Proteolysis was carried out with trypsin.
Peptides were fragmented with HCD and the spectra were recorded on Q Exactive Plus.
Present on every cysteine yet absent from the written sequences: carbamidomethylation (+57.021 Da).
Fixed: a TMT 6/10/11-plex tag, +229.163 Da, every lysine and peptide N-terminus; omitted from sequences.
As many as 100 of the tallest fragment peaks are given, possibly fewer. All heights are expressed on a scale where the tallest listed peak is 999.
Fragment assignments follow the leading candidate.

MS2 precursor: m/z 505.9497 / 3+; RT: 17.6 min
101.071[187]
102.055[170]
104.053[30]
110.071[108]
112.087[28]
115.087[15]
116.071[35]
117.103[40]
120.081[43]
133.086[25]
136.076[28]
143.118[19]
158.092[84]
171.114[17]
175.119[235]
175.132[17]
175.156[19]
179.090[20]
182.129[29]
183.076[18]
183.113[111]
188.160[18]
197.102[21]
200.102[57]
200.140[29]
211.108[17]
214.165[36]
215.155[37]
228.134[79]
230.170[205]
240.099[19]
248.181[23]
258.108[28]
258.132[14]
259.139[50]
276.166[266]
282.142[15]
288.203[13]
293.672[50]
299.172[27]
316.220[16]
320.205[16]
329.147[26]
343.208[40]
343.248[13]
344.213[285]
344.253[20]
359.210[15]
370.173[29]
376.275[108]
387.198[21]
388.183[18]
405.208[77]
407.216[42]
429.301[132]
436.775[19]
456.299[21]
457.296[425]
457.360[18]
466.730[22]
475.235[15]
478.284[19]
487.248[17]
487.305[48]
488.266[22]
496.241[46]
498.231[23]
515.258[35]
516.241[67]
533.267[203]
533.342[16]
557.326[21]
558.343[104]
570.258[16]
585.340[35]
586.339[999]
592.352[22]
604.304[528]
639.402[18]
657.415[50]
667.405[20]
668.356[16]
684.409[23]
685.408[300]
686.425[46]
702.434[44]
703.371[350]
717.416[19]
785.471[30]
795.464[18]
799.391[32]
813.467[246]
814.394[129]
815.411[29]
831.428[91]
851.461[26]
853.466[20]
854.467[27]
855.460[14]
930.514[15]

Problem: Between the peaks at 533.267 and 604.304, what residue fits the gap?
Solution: The spacing of 71.037 matches alanine (A), whose residue mass is 71.037.

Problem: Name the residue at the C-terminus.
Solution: Arginine (R)

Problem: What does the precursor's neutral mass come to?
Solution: Result 1514.827 Da; calc: (m/z − 1.00728) × 3.

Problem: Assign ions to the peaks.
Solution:
175.119 → y1
276.166 → y2
405.208 → y3
533.267 → y4
604.304 → y5
703.371 → y6
831.428 → y7
344.213 → b1
457.296 → b2
586.339 → b3
685.408 → b4
813.467 → b5
158.092 → y1-NH3
259.139 → y2-NH3
387.198 → y3-H2O
388.183 → y3-NH3
515.258 → y4-H2O
516.241 → y4-NH3
258.132 → y4-H2O++
407.216 → y7-H2O++
316.220 → a1
429.301 → a2
558.343 → a3
657.415 → a4
785.471 → a5
143.118 → int(VA-CO)
171.114 → int(VA)
200.102 → int(AQ)
200.140 → int(VQ-CO)
228.134 → int(VQ)
240.099 → int(QE-H2O)
258.108 → int(QE)
299.172 → int(QVA)
329.147 → int(AQE)
101.071 → imm. Q
102.055 → imm. E
112.087 → imm. R-NH3
230.170 → tag ion

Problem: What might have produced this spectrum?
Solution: NIEVQVAQETR
Confidence: 0.99

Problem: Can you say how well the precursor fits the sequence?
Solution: By calculation the m/z is 505.9491, which means an error of +1.1 ppm.

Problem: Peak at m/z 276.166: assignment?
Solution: Ion: y2. m/z: 276.166. Corresponds to the last 2 residues (TR), charge 1+.

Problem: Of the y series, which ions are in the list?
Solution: y1, y2, y3, y4, y5, y6 and y7.